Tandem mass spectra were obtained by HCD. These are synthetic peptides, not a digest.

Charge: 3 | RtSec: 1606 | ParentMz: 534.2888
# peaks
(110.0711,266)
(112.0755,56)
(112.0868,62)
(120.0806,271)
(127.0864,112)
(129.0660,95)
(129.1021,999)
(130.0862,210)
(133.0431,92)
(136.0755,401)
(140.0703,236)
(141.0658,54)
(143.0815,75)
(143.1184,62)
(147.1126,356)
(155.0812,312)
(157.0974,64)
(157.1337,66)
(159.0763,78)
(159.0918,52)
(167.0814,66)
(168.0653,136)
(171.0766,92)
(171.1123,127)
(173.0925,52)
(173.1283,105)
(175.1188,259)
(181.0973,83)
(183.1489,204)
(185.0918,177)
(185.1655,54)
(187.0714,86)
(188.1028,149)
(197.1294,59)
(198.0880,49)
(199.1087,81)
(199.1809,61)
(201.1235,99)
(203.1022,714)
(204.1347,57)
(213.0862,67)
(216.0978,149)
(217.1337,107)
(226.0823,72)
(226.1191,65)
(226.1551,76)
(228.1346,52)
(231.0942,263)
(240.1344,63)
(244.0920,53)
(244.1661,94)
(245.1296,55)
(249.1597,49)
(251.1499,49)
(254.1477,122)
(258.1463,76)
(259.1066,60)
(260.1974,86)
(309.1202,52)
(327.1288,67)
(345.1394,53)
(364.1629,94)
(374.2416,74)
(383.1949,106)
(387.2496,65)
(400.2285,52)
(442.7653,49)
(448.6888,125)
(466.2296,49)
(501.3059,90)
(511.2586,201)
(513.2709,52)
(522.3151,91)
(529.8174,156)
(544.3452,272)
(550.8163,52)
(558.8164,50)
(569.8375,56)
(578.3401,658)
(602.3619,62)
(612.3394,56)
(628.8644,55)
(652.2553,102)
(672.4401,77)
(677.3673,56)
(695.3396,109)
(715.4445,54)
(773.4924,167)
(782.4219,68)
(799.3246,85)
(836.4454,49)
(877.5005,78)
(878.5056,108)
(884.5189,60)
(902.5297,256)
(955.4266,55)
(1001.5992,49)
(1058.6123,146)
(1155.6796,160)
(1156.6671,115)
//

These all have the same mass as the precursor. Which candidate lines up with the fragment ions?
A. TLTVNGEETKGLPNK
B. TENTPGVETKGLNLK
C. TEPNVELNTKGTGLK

B

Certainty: 99%
Interpreted peaks:
* 129.10 = y1-H2O
* 130.09 = y1-NH3
* 147.11 = y1
* 203.10 = a2
* 213.09 = b2-H2O
* 231.09 = b2
* 244.17 = y4(2+)
* 254.15 = PGV internal
* 260.20 = y2
* 327.13 = b3-H2O
* 345.14 = b3
* 374.24 = y3
* 383.19 = PGVE internal
* 387.25 = y7(2+)
* 442.77 = y8-H2O(2+)
* 501.31 = y9(2+)
* 529.82 = y10(2+)
* 544.35 = y5
* 569.84 = y11-NH3(2+)
* 578.34 = y11(2+)
* 612.34 = PGVETK internal
* 628.86 = y12(2+)
* 672.44 = y6
* 677.37 = y13-NH3(2+)
* 773.49 = y7
* 884.52 = y8-H2O
* 902.53 = y8
* 1001.60 = y9
* 1058.61 = y10
* 1155.68 = y11